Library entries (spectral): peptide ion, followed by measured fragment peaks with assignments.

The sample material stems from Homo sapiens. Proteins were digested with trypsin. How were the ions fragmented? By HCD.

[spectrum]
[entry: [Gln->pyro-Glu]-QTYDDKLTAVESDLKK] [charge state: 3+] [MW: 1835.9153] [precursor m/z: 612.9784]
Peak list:
120.08; 170
129.10; 999 "y1-H2O"
130.09; 228 "y1-NH3"
136.08; 572 "imm. Y"
143.12; 112
144.08; 130
147.11; 473 "y1"
175.12; 94
200.10; 178
201.12; 85 "VE-CO internal"
229.12; 121 "VE internal"
237.12; 144
242.19; 103 "KL internal"
244.13; 80 "DK internal"
246.18; 260
275.21; 218 "y2"
279.10; 99 "YD internal"
332.11; 178 "ESD internal"
355.19; 199
357.21; 133 "DKL internal"
388.29; 202 "y3"
426.23; 84
465.71; 90 "b8-H2O²⁺"
475.25; 97
503.32; 95 "y4"
558.36; 116
573.29; 82
590.35; 468 "y5"
606.20; 109 "b5"
666.34; 354
701.38; 199 "y6-H2O"
719.39; 655 "y6"
734.30; 108 "b6"
766.41; 227
779.42; 240
818.46; 322 "y7"
829.37; 124 "b7-H2O"
847.38; 188 "b7"
849.45; 126
850.46; 466
869.51; 106
889.50; 197 "y8"
913.45; 132
930.42; 223 "b8-H2O"
948.43; 105 "b8"
950.52; 140
978.52; 605
990.55; 175 "y9"
1001.46; 131 "b9-H2O"
1019.47; 146 "b9"
1049.59; 148
1077.58; 115
1103.63; 78 "y10"
How sure: near certain, 99%

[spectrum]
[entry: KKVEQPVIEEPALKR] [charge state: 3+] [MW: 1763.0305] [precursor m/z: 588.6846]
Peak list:
129.10; 399 "b2²⁺"
130.10; 912
136.08; 360
169.13; 180 "PV-CO internal"
175.12; 192 "y1"
197.13; 123 "PV internal"
201.12; 109 "VE-CO internal"
212.14; 40
219.12; 80
226.12; 99 "QP internal"
229.12; 42 "VE internal"
243.13; 75 "IE internal"
292.70; 252 "y5²⁺"
347.20; 117 "b6-NH3²⁺"
348.21; 168 "y6-H2O²⁺"
355.20; 73
355.71; 163 "b6²⁺"
369.20; 86
391.25; 326
396.73; 137 "b7-NH3²⁺"
405.25; 133 "b7²⁺"
416.30; 43 "y3"
425.74; 81
426.23; 127
429.21; 44
461.79; 80 "b8²⁺"
465.73; 40
478.28; 45 "y8²⁺"
487.33; 46 "y4"
490.23; 151
501.61; 48
526.31; 41 "b9²⁺"
530.78; 281
555.28; 110
571.35; 93
576.35; 80 "y10²⁺"
580.30; 43
584.39; 999 "y5"
590.82; 98
613.37; 239 "b5"
656.33; 215
661.84; 42
683.37; 81
713.43; 281 "y6"
752.40; 41
754.92; 43
755.40; 92
775.90; 42
784.91; 110
788.39; 85
792.46; 76 "b7-NH3"
809.49; 284 "b7"
818.47; 91 "y14²⁺"
824.46; 45 "y7-H2O"
842.47; 626 "y7"
845.42; 42
883.45; 83
890.42; 83
922.58; 83 "b8"
955.55; 573 "y8"
1051.61; 77 "b9"
1151.68; 75 "y10"
1152.67; 43
1180.64; 130 "b10"
How sure: near certain, 99%

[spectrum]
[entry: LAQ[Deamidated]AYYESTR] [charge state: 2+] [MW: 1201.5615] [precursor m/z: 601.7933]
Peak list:
122.08; 80
129.10; 86
136.08; 368 "imm. Y"
147.11; 95
152.35; 74
157.13; 761 "a2"
175.12; 100 "y1"
185.13; 608 "b2"
201.09; 116 "AQ[Deamidated] internal"
272.13; 190 "AQ[Deamidated]A internal"
301.68; 84
314.17; 360 "b3"
363.20; 190 "y3"
436.66; 103
474.06; 98
492.24; 498 "y4"
584.29; 139
655.30; 958 "y5"
818.38; 946 "y6"
889.40; 755 "y7"
978.58; 113
1018.46; 999 "y8"
1019.45; 369
1062.09; 119
1089.50; 331 "y9"
1090.49; 188
How sure: near certain, 99%

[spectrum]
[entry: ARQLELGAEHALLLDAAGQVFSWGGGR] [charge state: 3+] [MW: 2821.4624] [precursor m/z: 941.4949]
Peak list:
110.07; 155 "imm. H"
120.08; 149 "imm. F"
129.10; 57
136.08; 64
147.11; 33
159.09; 32 "imm. W"
175.12; 51 "y1"
197.13; 46
227.10; 34
228.13; 33 "QV internal"
244.17; 191
298.18; 33
346.18; 117 "y4"
456.25; 95
532.26; 39 "y5"
539.29; 61
553.29; 463 "b10²⁺"
570.29; 39
574.82; 99
575.31; 44
588.81; 999 "b11²⁺"
619.30; 161 "y6"
631.36; 189
631.85; 95
645.35; 867 "b12²⁺"
657.33; 126
660.33; 32
683.37; 35
687.90; 124
701.89; 563 "b13²⁺"
723.85; 33
732.36; 63
758.44; 178 "b14²⁺"
766.37; 186 "y7"
815.95; 452 "b15²⁺"
817.40; 127
832.95; 31
851.47; 205 "b16²⁺"
865.43; 185 "y8"
883.48; 114
886.98; 180 "b17²⁺"
887.49; 220 "b17²⁺ M+1"
915.49; 92 "b18²⁺"
919.46; 53 "y18-NH3²⁺"
935.82; 108 "prec-NH3³⁺"
936.80; 36
968.52; 257 "b9"
979.53; 125 "b19²⁺"
993.49; 127 "y9"
1029.55; 46
1050.51; 384 "y10"
1103.10; 63
1103.54; 50 "y11-H2O"
1121.55; 285 "y11"
1131.60; 112
1166.64; 38
1176.60; 60 "b11"
1192.59; 294 "y12"
1244.68; 45
1250.57; 92
1307.61; 308 "y13"
1373.75; 46
1420.69; 278 "y14"
1533.79; 104 "y15"
How sure: near certain, 99%

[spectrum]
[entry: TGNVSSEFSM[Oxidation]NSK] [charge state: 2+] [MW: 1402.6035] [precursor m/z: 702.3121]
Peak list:
131.08; 38 "a2"
147.11; 30 "y1"
159.08; 167 "b2"
169.10; 25 "VS-H2O internal"
172.07; 56 "GN internal"
186.12; 193 "NV-CO internal"
187.11; 20 "VS internal"
214.12; 84 "NV internal"
226.12; 29
234.15; 55 "y2"
245.13; 58 "a3"
255.11; 42 "b3-H2O"
271.14; 36 "GNV internal"
273.12; 999 "b3"
274.13; 81
301.15; 20 "NVS internal"
315.13; 32
323.14; 19
325.12; 36
327.17; 148
331.16; 28 "y3-NH3"
344.19; 354 "a4"
348.19; 104 "y3"
354.18; 26 "b4-H2O"
355.16; 35 "b4-NH3"
360.15; 29
372.19; 230 "b4"
396.19; 56
406.17; 23
414.20; 38
423.20; 20
424.18; 49
431.23; 57 "a5"
441.21; 36 "b5-H2O"
442.19; 79 "b5-NH3"
459.22; 66 "b5"
483.22; 23
495.23; 76 "y4"
511.22; 23
518.26; 74 "y5-CH4SO"
565.23; 21 "y5-NH3"
582.26; 213 "y5"
640.26; 27
658.27; 20 "b7-NH3"
665.33; 85 "y6-CH4SO"
684.80; 19
693.31; 21 "prec-H2O²⁺"
693.80; 60 "prec-NH3²⁺"
729.33; 237 "y6"
794.37; 53 "y7-CH4SO"
840.36; 26 "y7-H2O"
858.37; 144 "y7"
881.40; 151 "y8-CH4SO"
927.39; 28 "y8-H2O"
945.40; 361 "y8"
950.43; 33
951.42; 32
968.44; 383 "y9-CH4SO"
979.39; 21
996.41; 27
1014.42; 76 "y9-H2O"
1032.44; 883 "y9"
1067.51; 61 "y10-CH4SO"
1131.50; 133 "y10"
How sure: near certain, 99%